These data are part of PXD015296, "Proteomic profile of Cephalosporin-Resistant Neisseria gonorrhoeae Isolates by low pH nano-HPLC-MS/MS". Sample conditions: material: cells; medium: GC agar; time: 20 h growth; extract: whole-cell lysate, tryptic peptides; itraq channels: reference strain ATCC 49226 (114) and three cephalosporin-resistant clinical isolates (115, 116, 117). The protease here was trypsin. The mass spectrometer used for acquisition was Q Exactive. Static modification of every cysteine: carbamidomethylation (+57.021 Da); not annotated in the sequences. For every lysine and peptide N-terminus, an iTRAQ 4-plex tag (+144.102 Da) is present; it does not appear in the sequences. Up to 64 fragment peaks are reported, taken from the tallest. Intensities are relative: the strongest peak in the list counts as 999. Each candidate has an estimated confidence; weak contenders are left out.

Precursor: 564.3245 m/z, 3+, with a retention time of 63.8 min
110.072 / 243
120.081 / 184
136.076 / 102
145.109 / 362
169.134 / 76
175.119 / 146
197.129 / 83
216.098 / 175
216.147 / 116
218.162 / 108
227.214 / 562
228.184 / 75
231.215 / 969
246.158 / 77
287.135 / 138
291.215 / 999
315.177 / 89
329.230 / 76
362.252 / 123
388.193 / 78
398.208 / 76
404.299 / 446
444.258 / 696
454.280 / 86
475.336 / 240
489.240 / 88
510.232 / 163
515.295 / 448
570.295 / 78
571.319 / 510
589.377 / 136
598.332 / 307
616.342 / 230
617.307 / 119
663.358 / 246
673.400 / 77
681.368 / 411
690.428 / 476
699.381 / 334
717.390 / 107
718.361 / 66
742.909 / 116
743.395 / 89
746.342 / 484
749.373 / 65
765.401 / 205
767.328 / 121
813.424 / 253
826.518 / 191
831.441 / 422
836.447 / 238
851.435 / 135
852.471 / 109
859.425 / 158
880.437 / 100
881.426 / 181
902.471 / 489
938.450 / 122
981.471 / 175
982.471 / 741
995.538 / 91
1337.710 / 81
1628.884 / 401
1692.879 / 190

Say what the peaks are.
291.215 y1 +K; 404.299 y2 +L; 475.336 y3 +A; 589.377 y4 +N; 690.428 y5 +T; 216.147 b1 +A; 329.230 b2 +L; 444.258 b3 +D; 515.295 b4 +A; 616.342 b5 +T; 717.390 b6 +T; 831.441 b7 +N; 902.471 b8 +A; 673.400 y5-NH3; 598.332 b5-H2O; 699.381 b6-H2O; 813.424 b7-H2O; 287.135 internal TNA; 145.109 cleaved tag

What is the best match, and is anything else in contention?
ALDATTNAVTNALK
Match confidence: 0.99

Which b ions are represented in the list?
b1, b2, b3, b4, b5, b6, b7 and b8.

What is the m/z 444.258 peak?
m/z: 444.258 | Ion: b3 | Description: the first 3 residues (ALD), charge 1+

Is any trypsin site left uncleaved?
No missed cleavages.